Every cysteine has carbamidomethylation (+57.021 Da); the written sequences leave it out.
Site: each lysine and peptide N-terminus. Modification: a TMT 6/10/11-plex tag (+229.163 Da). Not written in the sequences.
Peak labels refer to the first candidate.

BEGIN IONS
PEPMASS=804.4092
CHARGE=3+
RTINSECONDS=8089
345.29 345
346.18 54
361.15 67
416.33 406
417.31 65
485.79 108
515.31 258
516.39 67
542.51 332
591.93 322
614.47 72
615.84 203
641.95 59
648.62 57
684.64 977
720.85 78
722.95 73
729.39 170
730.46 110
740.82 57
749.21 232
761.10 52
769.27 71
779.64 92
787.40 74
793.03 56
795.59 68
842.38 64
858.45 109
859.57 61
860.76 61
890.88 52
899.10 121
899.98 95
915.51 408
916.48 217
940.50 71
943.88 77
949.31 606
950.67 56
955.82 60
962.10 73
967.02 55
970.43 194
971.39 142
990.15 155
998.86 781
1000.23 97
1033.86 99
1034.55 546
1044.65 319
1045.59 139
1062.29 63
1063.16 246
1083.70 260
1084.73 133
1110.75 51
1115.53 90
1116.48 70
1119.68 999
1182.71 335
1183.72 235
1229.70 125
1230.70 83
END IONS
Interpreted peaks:
mz,ion
345.29,y3
416.33,y4
515.31,y5
614.47,y6
729.39,y7
858.45,y8
915.51,y9
1044.65,y10
1115.53,y11
1229.70,y12
361.15,b1
970.43,b6
485.79,b6²⁺
1083.70,b7
542.51,b7²⁺
1182.71,b8
591.93,b8²⁺
684.64,b10²⁺
749.21,b11²⁺
949.31,b15²⁺
998.86,b16²⁺
1033.86,b17²⁺
417.31,y4 13C
516.39,y5 13C
859.57,y8 13C
916.48,y9 13C
971.39,b6 13C
1045.59,y10 13C
1084.73,b7 13C
1116.48,y11 13C
1183.72,b8 13C
1230.70,y12 13C
Top hit: MPYGEYLVNAQ(deam)GEDVVAGIR
Confidence: very high
Molecular formula: C104[13C]4H168N25[15N]O34S; Calculated mass: 2410.2042 Da; Bond coverage: 13 of 19; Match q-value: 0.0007; Source protein: Pyruvate, phosphate dikinase (PPDK, A0SNX6); Position in protein: 261-280; Measured neutral mass: 2410.206 Da

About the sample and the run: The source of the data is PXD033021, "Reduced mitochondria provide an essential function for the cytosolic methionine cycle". This sample is of Paratrimastix pyriformis origin. Conditions of this sample: material: cells; tmt channels: differential centrifugation subcellular fractions (LOPIT). Protease for the digest: trypsin. The instrument was Orbitrap Fusion, and the fragmentation method was CID. Expect fragment mass errors of up to 0.5 m/z.